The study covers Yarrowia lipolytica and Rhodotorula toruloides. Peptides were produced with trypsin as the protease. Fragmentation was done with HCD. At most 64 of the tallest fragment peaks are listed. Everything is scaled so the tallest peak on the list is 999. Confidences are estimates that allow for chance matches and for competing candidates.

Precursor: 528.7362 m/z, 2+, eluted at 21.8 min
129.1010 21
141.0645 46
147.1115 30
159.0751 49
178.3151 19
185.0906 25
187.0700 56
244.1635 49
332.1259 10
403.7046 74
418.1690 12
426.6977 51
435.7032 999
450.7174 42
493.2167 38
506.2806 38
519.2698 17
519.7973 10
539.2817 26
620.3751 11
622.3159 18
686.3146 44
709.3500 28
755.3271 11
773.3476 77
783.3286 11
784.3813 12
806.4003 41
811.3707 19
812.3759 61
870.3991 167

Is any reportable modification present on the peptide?
Yep: oxidation on M5.

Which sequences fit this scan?
* ADPSM[Oxidation]SSAFK: firm

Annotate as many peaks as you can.
mz,ion
147.1115,y1
539.2817,y5
686.3146,y6
773.3476,y7
870.3991,y8
435.7032,y8++
493.2167,y9++
187.0700,b2
129.1010,y1-H2O
622.3159,y6-CH4SO
709.3500,y7-CH4SO
806.4003,y8-CH4SO
403.7046,y8-CH4SO++
426.6977,y8-H2O++
159.0751,a2
185.0906,int PS
332.1259,int PSM[Oxidation]

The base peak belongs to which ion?
Peak m/z 435.7032 -> y8++: the last 8 residues (PSMSSAFK), charge 2+.

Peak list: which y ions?
y1, y5, y6, y7, y8 and y9.